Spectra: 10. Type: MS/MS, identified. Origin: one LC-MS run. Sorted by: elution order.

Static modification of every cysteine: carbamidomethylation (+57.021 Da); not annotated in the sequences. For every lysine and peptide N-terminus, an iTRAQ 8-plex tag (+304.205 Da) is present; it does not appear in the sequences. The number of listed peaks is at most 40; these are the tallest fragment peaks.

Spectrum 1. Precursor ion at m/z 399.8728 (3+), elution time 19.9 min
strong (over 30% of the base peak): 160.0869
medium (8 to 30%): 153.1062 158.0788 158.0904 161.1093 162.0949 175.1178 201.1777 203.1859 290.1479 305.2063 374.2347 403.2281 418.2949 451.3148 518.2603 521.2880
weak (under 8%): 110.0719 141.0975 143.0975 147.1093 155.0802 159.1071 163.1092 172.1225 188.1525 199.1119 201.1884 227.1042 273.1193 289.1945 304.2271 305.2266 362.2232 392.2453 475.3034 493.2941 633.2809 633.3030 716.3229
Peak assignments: 158.0904 -> y1-NH3, 175.1178 -> y1, 273.1193 -> y2-NH3, 290.1479 -> y2, 403.2281 -> y3, 418.2949 -> b1, 633.2809 -> y5, 716.3229 -> y6-CH4SO
Proposed peptide: LM(+15.99)DDLDR (near certain, 99%)
Elemental formula: C42[13C]7H84N13[15N]O18S; Order taken from the database: none

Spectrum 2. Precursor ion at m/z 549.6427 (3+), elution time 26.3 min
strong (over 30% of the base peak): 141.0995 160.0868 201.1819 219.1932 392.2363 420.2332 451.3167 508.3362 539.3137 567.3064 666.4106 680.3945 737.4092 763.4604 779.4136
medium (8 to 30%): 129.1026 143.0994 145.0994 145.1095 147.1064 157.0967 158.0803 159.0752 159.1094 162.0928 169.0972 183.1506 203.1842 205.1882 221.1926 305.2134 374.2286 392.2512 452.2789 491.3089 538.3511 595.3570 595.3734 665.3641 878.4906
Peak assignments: 305.2134 -> whole tag, 420.2332 -> b1, 451.3167 -> y1, 491.3089 -> y2-NH3, 508.3362 -> y2, 539.3137 -> a2, 567.3064 -> b2, 680.3945 -> b3, 737.4092 -> b4
Proposed peptide: DFIGVDSTGK (near certain, 99%)
Elemental formula: C59[13C]14H119N17[15N]2O23; Order taken from the database: V5-T8
Looks chimeric with: SVSSNVASVSPIPAGSK, 4+, precursor 549.57. Ions: 538.3511 -> y2, 595.3734 -> y3, 666.4106 -> y4, 763.4604 -> y5, 779.4136 -> b5, 878.4906 -> b6

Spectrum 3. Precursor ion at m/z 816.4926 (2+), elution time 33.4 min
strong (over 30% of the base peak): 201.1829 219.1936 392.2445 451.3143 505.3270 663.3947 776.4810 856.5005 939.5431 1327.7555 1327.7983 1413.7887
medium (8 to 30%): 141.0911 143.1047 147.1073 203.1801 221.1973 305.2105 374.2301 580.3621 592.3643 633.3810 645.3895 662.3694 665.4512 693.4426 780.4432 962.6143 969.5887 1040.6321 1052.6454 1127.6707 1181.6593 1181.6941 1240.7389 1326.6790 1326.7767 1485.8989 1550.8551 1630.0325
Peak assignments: 305.2105 -> whole tag, 392.2445 -> b1, 451.3143 -> y1, 505.3270 -> b2, 580.3621 -> y2, 592.3643 -> b3, 645.3895 -> b4-H2O, 663.3947 -> b4, 693.4426 -> y3, 776.4810 -> b5, 856.5005 -> y4, 939.5431 -> b6, 969.5887 -> y5, 1040.6321 -> y6, 1052.6454 -> b7, 1127.6707 -> y7, 1181.6593 -> b8, 1240.7389 -> y8
Proposed peptide: SLSAIYLEK (near certain, 99%)
Elemental formula: C61[13C]14H126N16[15N]2O21; Order taken from the database: none

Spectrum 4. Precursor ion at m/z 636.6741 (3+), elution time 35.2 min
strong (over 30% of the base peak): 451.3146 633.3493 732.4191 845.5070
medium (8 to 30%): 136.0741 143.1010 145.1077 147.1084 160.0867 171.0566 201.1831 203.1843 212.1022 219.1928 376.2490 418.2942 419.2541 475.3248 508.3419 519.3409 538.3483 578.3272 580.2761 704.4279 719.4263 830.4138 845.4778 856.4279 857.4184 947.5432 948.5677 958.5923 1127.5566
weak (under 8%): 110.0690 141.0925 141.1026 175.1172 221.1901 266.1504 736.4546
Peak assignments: 110.0690 -> imm. H, 136.0741 -> imm. Y, 175.1172 -> y1, 418.2942 -> b1, 519.3409 -> b2, 580.2761 -> y4, 830.4138 -> y6, 1127.5566 -> y9
Proposed peptide: ITYVPAEHLEEFR (very likely, 90%)
Elemental formula: C81[13C]7H134N21[15N]O25; Order taken from the database: Y3-V4, P5-E7, H8-L9, E10-F12

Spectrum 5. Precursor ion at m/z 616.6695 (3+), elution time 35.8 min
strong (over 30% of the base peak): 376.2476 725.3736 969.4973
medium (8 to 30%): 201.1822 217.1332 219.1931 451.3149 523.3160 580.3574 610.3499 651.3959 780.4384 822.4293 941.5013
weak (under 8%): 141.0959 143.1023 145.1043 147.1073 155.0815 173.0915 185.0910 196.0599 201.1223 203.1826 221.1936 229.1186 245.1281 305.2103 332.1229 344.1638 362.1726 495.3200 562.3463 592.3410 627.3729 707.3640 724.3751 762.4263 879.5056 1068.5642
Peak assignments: 201.1223 -> internal VE-CO, 217.1332 -> internal PF-CO, 229.1186 -> internal VE, 245.1281 -> internal PF, 305.2103 -> whole tag, 376.2476 -> b1, 451.3149 -> y1, 495.3200 -> a2, 523.3160 -> b2, 562.3463 -> y2-H2O, 580.3574 -> y2, 592.3410 -> b3-H2O, 610.3499 -> b3, 651.3959 -> y3, 707.3640 -> b4-H2O, 725.3736 -> b4, 762.4263 -> y4-H2O, 780.4384 -> y4, 822.4293 -> b5, 879.5056 -> y5, 941.5013 -> a6, 969.4973 -> b6, 1068.5642 -> b7
Proposed peptide: AFSDPFVEAEK (near certain, 99%)
Elemental formula: C71[13C]14H130N18[15N]2O25; Order taken from the database: none

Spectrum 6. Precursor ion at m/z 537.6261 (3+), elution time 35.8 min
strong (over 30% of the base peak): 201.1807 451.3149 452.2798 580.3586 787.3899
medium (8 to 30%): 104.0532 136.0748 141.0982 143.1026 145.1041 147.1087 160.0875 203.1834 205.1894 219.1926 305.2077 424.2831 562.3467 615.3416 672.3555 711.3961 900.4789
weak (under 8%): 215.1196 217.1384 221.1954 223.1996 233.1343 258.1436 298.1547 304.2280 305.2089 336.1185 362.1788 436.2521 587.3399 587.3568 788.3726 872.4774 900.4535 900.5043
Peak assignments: 104.0532 -> imm. M, 136.0748 -> imm. Y, 305.2089 -> whole tag, 336.1185 -> internal YGD, 424.2831 -> a1, 451.3149 -> y1, 452.2798 -> b1, 562.3467 -> y2-H2O, 580.3586 -> y2, 615.3416 -> b2, 672.3555 -> b3, 711.3961 -> y3, 787.3899 -> b4, 872.4774 -> a5, 900.4789 -> b5
Proposed peptide: FYGDLMEK (near certain, 99%)
Elemental formula: C60[13C]14H115N15[15N]2O20S; Order taken from the database: none

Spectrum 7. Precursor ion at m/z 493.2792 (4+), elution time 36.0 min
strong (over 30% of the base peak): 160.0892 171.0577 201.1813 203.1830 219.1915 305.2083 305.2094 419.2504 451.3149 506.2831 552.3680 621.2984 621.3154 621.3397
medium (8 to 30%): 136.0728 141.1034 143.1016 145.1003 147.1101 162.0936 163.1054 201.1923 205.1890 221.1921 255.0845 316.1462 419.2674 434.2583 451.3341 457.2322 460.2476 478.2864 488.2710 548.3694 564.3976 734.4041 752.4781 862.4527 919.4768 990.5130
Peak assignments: 305.2094 -> whole tag, 419.2504 -> b1, 434.2583 -> y5 2+, 451.3149 -> y1, 478.2864 -> a2, 488.2710 -> b2-H2O, 506.2831 -> b2, 552.3680 -> y2, 621.3154 -> b3, 734.4041 -> b4, 752.4781 -> y4, 862.4527 -> b5, 919.4768 -> b6, 990.5130 -> b7
Proposed peptide: NSDIQGALDSITK (near certain, 99%)
Elemental formula: C70[13C]14H144N22[15N]2O29; Order taken from the database: S10-I11

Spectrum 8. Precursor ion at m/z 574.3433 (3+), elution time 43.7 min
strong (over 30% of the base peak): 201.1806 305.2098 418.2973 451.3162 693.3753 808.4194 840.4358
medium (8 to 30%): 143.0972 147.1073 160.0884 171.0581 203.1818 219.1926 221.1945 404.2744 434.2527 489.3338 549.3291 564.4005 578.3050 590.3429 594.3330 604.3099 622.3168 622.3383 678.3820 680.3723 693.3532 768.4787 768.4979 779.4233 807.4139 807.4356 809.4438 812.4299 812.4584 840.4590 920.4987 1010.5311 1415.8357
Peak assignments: 305.2098 -> whole tag, 434.2527 -> b1, 451.3162 -> y1, 564.4005 -> y2, 594.3330 -> a3, 622.3383 -> b3, 693.3753 -> b4, 768.4979 -> y4, 840.4358 -> b5, 1010.5311 -> b7
Proposed peptide: ESTAFLGFLK (near certain, 99%)
Elemental formula: C67[13C]14H129N17[15N]2O21; Order taken from the database: S2-T3

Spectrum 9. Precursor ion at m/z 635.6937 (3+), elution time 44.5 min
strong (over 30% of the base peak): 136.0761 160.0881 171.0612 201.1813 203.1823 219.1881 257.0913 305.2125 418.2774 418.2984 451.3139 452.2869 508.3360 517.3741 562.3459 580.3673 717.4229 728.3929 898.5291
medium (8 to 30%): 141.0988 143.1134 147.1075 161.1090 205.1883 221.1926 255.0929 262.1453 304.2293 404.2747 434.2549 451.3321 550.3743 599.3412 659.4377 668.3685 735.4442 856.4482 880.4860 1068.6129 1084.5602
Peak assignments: 305.2125 -> whole tag, 451.3139 -> y1, 452.2869 -> b1, 562.3459 -> y2-H2O, 580.3673 -> y2, 599.3412 -> b2, 728.3929 -> b3, 856.4482 -> b4, 1084.5602 -> b6
Proposed peptide: FFEQLDQIEK (near certain, 99%)
Elemental formula: C74[13C]14H137N19[15N]2O25; Order taken from the database: L5-D6, Q7-I8

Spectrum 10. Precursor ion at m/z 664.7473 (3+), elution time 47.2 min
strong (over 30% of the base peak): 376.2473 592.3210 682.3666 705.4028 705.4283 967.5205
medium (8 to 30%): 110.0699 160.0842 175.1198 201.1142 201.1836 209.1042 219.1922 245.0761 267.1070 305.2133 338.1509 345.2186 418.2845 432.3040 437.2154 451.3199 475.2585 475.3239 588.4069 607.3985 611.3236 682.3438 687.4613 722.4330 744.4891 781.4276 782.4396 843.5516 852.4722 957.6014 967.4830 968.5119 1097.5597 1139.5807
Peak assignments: 305.2133 -> whole tag, 451.3199 -> y1, 475.3239 -> b2, 588.4069 -> b3, 607.3985 -> y3, 687.4613 -> b4, 705.4028 -> y4-NH3, 722.4330 -> y4, 744.4891 -> b5, 843.5516 -> b6, 957.6014 -> b7
Proposed peptide: LGLVGVNLSLDGVK (near certain, 99%)
Elemental formula: C76[13C]14H158N22[15N]2O25; Order taken from the database: L1-G2, L8-L10, G12-V13

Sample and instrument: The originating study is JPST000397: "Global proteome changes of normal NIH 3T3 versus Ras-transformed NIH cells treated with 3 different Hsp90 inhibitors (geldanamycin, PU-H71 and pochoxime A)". Biological source: Mus musculus. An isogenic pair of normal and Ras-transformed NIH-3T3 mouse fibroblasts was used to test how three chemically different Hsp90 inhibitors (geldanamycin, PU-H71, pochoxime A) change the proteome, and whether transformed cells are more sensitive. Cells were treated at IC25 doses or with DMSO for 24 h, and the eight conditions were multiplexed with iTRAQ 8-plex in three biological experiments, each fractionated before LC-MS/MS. The sample: material: cultured fibroblast cells; time: 24 h treatment; medium: DMEM with 10% fetal bovine serum; mixed in run: normal NIH-3T3 and Ras-transformed NIH-3T3 cells treated with vehicle (DMSO), geldanamycin, PU-H71 or pochoxime A. The peptides result from digestion with trypsin. Spectrometer: TripleTOF 5600.